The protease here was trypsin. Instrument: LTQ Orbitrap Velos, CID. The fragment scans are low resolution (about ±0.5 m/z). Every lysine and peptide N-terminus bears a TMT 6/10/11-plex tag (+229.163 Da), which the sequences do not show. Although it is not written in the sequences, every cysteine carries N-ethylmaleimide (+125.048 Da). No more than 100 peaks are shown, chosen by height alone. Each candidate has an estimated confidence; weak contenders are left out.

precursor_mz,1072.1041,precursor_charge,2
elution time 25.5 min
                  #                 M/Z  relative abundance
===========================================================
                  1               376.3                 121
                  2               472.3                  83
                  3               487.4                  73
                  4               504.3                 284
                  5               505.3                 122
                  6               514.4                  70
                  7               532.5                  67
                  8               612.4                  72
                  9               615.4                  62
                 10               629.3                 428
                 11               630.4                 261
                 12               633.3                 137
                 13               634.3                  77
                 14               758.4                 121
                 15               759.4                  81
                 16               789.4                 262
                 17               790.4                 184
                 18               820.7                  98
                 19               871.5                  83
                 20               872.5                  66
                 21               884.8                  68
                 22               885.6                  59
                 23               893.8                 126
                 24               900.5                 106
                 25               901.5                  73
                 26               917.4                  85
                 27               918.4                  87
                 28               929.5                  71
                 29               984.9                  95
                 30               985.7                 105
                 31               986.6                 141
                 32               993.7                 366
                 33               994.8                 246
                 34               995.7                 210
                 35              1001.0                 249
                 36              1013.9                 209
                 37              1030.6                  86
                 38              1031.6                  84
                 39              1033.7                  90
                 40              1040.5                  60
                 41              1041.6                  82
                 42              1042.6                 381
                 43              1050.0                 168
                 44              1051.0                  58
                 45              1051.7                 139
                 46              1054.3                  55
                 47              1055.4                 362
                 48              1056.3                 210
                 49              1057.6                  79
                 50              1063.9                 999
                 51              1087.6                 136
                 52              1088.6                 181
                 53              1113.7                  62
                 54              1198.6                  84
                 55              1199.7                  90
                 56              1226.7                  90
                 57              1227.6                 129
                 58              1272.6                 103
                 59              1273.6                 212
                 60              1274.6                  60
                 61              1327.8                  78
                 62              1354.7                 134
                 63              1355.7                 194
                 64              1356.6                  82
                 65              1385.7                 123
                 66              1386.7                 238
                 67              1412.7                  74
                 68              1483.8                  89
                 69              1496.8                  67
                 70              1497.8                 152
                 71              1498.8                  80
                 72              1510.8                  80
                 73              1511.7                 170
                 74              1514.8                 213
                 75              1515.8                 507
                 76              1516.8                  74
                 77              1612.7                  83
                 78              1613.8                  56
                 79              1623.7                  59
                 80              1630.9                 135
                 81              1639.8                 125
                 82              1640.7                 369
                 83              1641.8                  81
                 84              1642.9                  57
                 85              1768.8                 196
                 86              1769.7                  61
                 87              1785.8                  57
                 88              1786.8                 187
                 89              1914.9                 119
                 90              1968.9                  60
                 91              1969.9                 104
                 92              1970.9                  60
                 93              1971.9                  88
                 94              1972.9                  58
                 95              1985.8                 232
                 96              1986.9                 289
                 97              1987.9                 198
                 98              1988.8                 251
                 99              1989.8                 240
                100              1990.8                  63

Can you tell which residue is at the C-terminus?
K = lysine.

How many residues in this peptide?
15 residues.

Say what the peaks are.
376.3,y1
504.3,y2
633.3,y3
789.4,y5
917.4,y6
1030.6,y7
1087.6,y8
1272.6,y10
1385.7,y11
1514.8,y12
514.4,b2
629.3,b3
758.4,b4
871.5,b5
1113.7,b8
1226.7,b9
1354.7,b10
1510.8,b12
1639.8,b13
487.4,y2-NH3
615.4,y3-H2O
1496.8,y12-H2O
1497.8,y12-NH3
612.4,b3-NH3
900.5,a6 or y6-NH3
1063.9,p-NH3^2+
505.3,y2 M+1
1498.8,y12-NH3 M+1

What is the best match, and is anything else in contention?
QRDELGQGLQGVEQK (99%)

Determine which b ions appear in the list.
b2, b3, b4, b5, b8, b9, b10, b12 and b13.

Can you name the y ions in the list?
y1, y2, y3, y5, y6, y7, y8, y10, y11 and y12.